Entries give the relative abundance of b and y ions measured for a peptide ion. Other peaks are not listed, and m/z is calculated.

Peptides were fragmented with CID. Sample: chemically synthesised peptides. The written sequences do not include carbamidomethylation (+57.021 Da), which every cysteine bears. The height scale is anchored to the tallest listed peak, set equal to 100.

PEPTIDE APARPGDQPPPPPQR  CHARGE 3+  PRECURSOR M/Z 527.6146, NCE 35
200.619	1	y3++
240.134	1	b3
297.672	7	y5++
333.172	5	b7++
346.198	11	y6++
394.724	100	y7++
396.235	7	b4
397.201	18	b8++
445.728	57	b9++
458.754	2	y8++
493.288	2	b5
494.254	18	b10++
497.283	5	y4
516.267	7	y9++
542.780	2	b11++
593.304	5	y11++
594.336	21	y5
665.337	4	b7
691.389	52	y6
703.862	1	b14++
706.873	10	y13++
755.400	1	y14++
788.441	9	y7
793.395	46	b8
890.448	2	b9

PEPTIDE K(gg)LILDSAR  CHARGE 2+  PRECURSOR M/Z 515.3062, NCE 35
175.119	3	y1
246.156	15	y2
333.188	22	y3
337.695	2	y6++
356.229	30	b2
394.237	1	y7++
428.250	1	b7++
448.215	24	y4
469.313	47	b3
561.299	71	y5
582.397	12	b4
674.383	100	y6
697.424	12	b5
784.456	1	b6
787.467	9	y7
855.493	2	b7

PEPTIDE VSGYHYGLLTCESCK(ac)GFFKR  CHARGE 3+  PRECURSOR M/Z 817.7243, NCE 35
303.214	3	y2
327.690	2	y5++
354.161	1	b6++
382.672	1	b7++
407.193	2	b4
412.742	2	y6++
439.214	1	b8++
450.282	9	y3
492.758	8	y7++
495.756	2	b9++
536.274	14	y8++
544.251	13	b5
546.280	3	b10++
597.351	8	y4
600.795	6	y9++
626.295	2	b11++
654.372	28	y5
680.810	16	y10++
690.816	4	b12++
707.315	16	b6
731.334	24	y11++
734.332	5	b13++
764.336	5	b7
787.876	28	y12++
824.478	7	y6
844.418	11	y13++
872.929	89	y14++
877.420	11	b8
899.400	1	b15++
927.911	3	b16++
954.461	100	y15++
984.508	13	y7
990.504	14	b9
1001.445	4	b17++
1022.990	73	y16++
1071.540	20	y8
1074.979	5	b18++
1091.552	6	b10
1104.522	9	y17++
1133.033	33	y18++
1139.027	5	b19++
1176.549	9	y19++
1200.583	7	y9
1251.583	2	b11
1360.614	5	y10
1380.625	6	b12
1461.661	3	y11
1467.657	2	b13
1627.688	1	b14

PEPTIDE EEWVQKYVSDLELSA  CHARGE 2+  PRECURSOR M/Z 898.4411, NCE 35
290.171	4	y3
419.214	5	y4
445.172	13	b3
532.298	6	y5
544.240	11	b4
626.825	4	y11++
632.796	8	b10++
647.325	6	y6
672.299	16	b5
676.359	4	y12++
689.338	12	b11++
734.357	30	y7
753.859	49	b12++
769.398	13	y13++
800.394	13	b6
810.401	94	b13++
833.425	26	y8
853.917	100	b14++
963.457	20	b7
996.488	11	y9
1062.526	60	b8
1124.583	13	y10
1149.557	18	b9
1252.642	13	y11
1264.584	16	b10
1351.710	5	y12
1377.668	24	b11
1506.711	23	b12
1537.790	2	y13
1619.795	2	b13

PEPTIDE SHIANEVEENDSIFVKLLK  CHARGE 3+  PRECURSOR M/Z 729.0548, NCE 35
225.098	20	b2
260.197	4	y2
262.135	2	b5++
300.726	1	y5++
326.656	3	b6++
338.182	23	b3
373.281	10	y3
374.260	7	y6++
376.190	3	b7++
409.219	5	b4
430.802	4	y7++
440.712	3	b8++
474.318	18	y8++
501.376	18	y4
505.233	5	b9++
523.262	7	b5
531.832	4	y9++
562.254	4	b10++
588.853	14	y10++
600.444	13	y5
619.768	7	b11++
652.305	27	b6
653.374	38	y11++
663.284	15	b12++
717.896	47	y12++
719.826	17	b13++
747.513	30	y6
751.373	20	b7
767.430	12	y13++
793.360	10	b14++
831.951	9	y14++
842.894	11	b15++
860.597	12	y7
880.416	25	b8
888.973	26	y15++
906.942	7	b16++
924.491	67	y16++
947.629	21	y8
963.484	22	b17++
981.033	100	y17++
1009.458	9	b9
1020.026	18	b18++
1049.563	4	y18++
1062.656	8	y9
1123.501	3	b10
1176.699	7	y10
1238.528	6	b11
1305.741	3	y11
1325.560	3	b12
1434.784	6	y12
1438.645	1	b13
1684.781	1	b15

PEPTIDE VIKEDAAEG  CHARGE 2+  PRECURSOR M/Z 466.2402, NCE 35
205.082	7	y2
213.160	19	b2
276.119	3	y3
341.255	2	b3
347.156	3	y4
364.203	6	b7++
416.706	1	y8++
428.724	100	b8++
585.324	4	b5
591.226	4	y6
656.361	6	b6
719.321	61	y7
727.398	33	b7
832.405	3	y8

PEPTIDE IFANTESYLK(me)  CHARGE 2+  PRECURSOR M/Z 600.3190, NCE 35
261.160	28	b2
274.213	2	y2
332.197	7	b3
437.276	2	y3
446.240	5	b4
470.243	2	y8++
524.308	7	y4
543.777	11	y9++
547.287	3	b5
653.350	10	y5
676.330	2	b6
754.398	13	y6
868.441	22	y7
939.478	100	y8
1039.510	3	b9
1086.547	8	y9